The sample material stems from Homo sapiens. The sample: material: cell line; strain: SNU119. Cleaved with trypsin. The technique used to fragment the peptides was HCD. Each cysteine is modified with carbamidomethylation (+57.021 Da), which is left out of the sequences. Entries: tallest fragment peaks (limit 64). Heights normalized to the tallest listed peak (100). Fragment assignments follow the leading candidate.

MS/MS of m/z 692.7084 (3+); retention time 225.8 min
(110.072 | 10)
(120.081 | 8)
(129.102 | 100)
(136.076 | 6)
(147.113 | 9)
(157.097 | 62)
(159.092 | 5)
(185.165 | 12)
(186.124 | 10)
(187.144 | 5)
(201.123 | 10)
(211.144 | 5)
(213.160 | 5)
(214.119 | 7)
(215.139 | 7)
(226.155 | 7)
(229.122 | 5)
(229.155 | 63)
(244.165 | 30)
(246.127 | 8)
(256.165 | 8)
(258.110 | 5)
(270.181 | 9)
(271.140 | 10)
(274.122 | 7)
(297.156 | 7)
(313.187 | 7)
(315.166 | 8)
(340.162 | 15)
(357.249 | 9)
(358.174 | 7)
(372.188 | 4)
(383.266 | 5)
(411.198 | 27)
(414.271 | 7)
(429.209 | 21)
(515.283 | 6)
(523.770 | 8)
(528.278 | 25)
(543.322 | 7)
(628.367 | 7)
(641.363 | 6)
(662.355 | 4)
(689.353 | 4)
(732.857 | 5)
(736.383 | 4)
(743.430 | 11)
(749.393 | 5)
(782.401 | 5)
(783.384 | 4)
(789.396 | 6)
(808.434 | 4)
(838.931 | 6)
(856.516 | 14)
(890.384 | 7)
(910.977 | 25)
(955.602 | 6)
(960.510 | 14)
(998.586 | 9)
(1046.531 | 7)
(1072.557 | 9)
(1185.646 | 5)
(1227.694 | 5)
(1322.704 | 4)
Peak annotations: 110.072 imm. H | 129.102 a1 | 136.076 imm. Y | 147.113 y1 | 157.097 b1 | 159.092 imm. W | 187.144 int. IT-CO | 211.144 int. LP | 215.139 int. IT | 226.155 y2-H2O | 244.165 y2 | 256.165 b2 | 258.110 int. GAE | 313.187 b3 | 357.249 y3 | 910.977 y15++ | 960.510 y16++ | 1072.557 y8 | 1185.646 y9 | 1322.704 y10
Peptide call: [Carbamyl]-IVGAEIQHITYQHWLPK
Assignment confidence: confident, 99%
PTMs: carbamylation on the N-terminus
Molecular formula: C97H146N26O25
Explained intensity: 44%
Source protein: Peroxidasin homolog (PXDN, Q92626)
Position in protein: 1021-1037
Measured neutral mass: 2075.103 Da